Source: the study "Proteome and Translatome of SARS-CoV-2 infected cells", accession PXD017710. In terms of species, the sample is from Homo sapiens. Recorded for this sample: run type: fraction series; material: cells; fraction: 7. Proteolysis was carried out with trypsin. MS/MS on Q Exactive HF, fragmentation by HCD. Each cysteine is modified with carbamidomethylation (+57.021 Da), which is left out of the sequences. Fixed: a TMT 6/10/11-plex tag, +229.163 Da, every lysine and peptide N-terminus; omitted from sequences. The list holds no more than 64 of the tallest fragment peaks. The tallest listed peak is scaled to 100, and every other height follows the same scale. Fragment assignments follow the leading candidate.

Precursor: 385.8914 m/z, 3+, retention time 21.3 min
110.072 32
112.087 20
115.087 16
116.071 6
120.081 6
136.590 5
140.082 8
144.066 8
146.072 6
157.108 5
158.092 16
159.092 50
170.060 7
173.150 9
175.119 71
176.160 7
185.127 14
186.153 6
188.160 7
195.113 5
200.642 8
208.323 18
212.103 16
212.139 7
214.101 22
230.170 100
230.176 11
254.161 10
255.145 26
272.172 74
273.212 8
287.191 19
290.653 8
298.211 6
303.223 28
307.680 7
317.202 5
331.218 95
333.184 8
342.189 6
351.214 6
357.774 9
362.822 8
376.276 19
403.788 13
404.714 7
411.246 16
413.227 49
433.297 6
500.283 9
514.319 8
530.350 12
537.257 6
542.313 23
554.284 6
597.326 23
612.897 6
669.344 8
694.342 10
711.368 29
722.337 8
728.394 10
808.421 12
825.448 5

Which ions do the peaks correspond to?
112.087 -> R-NH3 immonium; 136.590 -> y2^2; 157.108 -> y1-H2O; 158.092 -> y1-NH3; 159.092 -> W immonium; 175.119 -> y1; 212.103 -> int. PN; 230.170 -> cleaved tag; 254.161 -> y2-H2O; 255.145 -> y2-NH3; 272.172 -> y2; 303.223 -> a1; 307.680 -> y4^2; 331.218 -> b1; 404.714 -> y6-NH3^2; 411.246 -> y3-NH3; 413.227 -> y6^2; 514.319 -> a3; 542.313 -> b3; 554.284 -> int. PNWR; 597.326 -> y4-NH3; 711.368 -> b4-NH3; 728.394 -> b4; 808.421 -> y6-NH3; 825.448 -> y6

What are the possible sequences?
TPNWRPR
Reliability: secure
Runners-up: none

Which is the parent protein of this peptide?
Solute carrier family 12 member 6 (SLC12A6, Q9UHW9), residues 669 to 675 (shared; other genes: 3).

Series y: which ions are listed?
y1, y2, y4 and y6.

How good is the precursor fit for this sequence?
Referenced to the computed m/z of 385.8910, the error is +1.0 ppm.

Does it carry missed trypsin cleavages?
Missed sites: 0.